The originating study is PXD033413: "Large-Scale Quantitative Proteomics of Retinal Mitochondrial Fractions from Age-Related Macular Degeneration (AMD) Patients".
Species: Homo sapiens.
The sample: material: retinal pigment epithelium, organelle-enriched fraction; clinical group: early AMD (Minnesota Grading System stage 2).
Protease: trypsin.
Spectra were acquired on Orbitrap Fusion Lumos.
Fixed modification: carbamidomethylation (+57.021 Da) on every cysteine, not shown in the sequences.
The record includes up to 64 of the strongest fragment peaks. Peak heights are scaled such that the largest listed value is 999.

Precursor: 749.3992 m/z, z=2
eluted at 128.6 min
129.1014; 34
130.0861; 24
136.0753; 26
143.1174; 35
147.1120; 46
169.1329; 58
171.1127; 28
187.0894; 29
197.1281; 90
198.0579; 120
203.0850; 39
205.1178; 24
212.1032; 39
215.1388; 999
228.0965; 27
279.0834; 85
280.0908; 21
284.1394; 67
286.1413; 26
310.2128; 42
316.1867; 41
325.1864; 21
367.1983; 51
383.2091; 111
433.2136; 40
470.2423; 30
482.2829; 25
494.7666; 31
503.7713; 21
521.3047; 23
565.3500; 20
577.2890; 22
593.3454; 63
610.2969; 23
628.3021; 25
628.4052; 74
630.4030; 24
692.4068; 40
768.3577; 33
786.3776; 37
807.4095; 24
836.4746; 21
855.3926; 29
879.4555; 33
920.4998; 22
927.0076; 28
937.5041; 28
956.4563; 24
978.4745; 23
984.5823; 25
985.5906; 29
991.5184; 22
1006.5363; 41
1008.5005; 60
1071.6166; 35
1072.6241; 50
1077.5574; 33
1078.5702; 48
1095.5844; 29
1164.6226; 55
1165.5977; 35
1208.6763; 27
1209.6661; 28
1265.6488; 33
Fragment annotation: 215.1388: y2+; 383.2091: int PWV; 197.1281: b2+; 284.1394: int PW; 593.3454: b5+; 169.1329: a2+; 310.2128: b3+; 1006.5363: b10-H2O+; 316.1867: y3+; 692.4068: b6+; 1265.6488: b13-H2O+; 470.2423: int PWVS; 1095.5844: b11+; 286.1413: int STP; 836.4746: b8+; 565.3500: a5+
Candidate: VPIPWVSGTSASTPV [near certain, 99%]
Modifications: none
Molecular formula: C69H108N16O21
Error: -2.4 ppm
Matched intensity: 50%
Protein match: Tripeptidyl-peptidase 1 (TPP1, O14773)
Position in protein: 466-480
Species: Homo sapiens
Termini: one end was not made by the enzyme
Residues whose order the peaks leave open: V1-P2, P4-W5, S7-G8, T9-A11, P14-V15